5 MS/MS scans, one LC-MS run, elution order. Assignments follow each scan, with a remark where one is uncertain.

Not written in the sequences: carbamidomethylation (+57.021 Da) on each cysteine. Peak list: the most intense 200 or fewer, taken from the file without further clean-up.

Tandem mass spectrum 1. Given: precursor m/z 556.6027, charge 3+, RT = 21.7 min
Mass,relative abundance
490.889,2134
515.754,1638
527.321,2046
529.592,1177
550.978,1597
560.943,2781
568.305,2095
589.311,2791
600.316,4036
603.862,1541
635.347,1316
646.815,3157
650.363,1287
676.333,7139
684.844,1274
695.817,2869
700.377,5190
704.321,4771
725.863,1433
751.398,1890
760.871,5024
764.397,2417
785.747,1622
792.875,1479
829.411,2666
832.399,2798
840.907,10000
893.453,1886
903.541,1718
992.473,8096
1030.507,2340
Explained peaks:
m/z 700.38: y6
m/z 829.41: y7
m/z 992.47: y8
m/z 646.82: y11^2
m/z 704.32: y12^2
m/z 760.87: y13^2
m/z 676.33: b6
m/z 695.82: y12-NH3^2
Plausible peptides:
  FLDDGKYETSDLHK 90%

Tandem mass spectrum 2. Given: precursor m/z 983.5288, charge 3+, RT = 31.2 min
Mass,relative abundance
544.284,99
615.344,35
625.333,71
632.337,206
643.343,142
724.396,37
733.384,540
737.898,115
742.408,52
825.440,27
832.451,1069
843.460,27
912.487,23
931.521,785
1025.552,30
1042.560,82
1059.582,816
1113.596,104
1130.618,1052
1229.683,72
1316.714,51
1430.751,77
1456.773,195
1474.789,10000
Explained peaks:
m/z 1474.79: b14
m/z 737.90: b14^2
m/z 912.49: b9-NH3
m/z 1025.55: b10-NH3
m/z 1456.77: b14-H2O
Plausible peptides:
  SPSLM[+15.9949]LVGKLIDGFLAEIASDANLKSDK 60%

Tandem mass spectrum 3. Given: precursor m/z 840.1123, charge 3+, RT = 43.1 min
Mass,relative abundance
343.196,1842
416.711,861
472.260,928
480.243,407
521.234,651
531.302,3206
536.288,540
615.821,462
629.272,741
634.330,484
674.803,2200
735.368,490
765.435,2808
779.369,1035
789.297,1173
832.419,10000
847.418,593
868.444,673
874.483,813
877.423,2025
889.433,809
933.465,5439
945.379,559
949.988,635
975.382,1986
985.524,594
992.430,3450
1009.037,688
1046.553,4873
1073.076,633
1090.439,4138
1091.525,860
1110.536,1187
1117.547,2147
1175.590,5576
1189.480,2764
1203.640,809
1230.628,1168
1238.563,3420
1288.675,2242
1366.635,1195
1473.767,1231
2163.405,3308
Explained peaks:
m/z 521.23: y5
m/z 735.37: y7
m/z 832.42: y8
m/z 416.71: y8^2
m/z 933.47: y9
m/z 1046.55: y10
m/z 1175.59: y11
m/z 1288.68: y12
m/z 874.48: b8
m/z 1117.55: b10
m/z 1230.63: b11
m/z 615.82: b11^2
Plausible peptides:
  GKEM[+15.9949]LSLVENLLEITPTISSGDR 90%

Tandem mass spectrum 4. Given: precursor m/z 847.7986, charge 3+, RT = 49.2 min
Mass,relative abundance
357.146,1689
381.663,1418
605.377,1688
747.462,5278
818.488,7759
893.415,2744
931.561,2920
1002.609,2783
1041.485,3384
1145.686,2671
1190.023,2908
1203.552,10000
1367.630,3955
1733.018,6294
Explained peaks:
m/z 605.38: y5
m/z 818.49: y8
m/z 1002.61: y10
Plausible peptides:
  VDKNIPGSDVAAETAAALAAAAIVFR 60%

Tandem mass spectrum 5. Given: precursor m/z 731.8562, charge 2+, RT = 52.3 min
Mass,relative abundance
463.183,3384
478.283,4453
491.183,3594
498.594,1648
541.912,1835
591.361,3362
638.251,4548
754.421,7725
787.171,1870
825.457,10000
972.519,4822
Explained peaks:
m/z 478.28: y4
m/z 591.36: y5
m/z 754.42: y6
m/z 825.46: y7
m/z 972.52: y8
m/z 491.18: b4
m/z 638.25: b5
m/z 463.18: a4
Plausible peptides:
  [-17.0265]-QESYFAYLFGVR 90%

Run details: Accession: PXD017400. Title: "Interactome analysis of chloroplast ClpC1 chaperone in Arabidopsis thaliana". The sample is from Arabidopsis thaliana. In vivo substrate trapping of the chloroplast chaperone CLPC1 in Arabidopsis thaliana. Rosette leaf extracts from plants expressing STREPII-tagged CLPC1 wild type or a Walker B trap mutant were affinity purified and analysed by gel-slice LC-MS/MS to find enriched interactors. The sample: material: rosette leaf, StrepTactin affinity eluate. enzyme=trypsin. These spectra were measured on Q Exactive.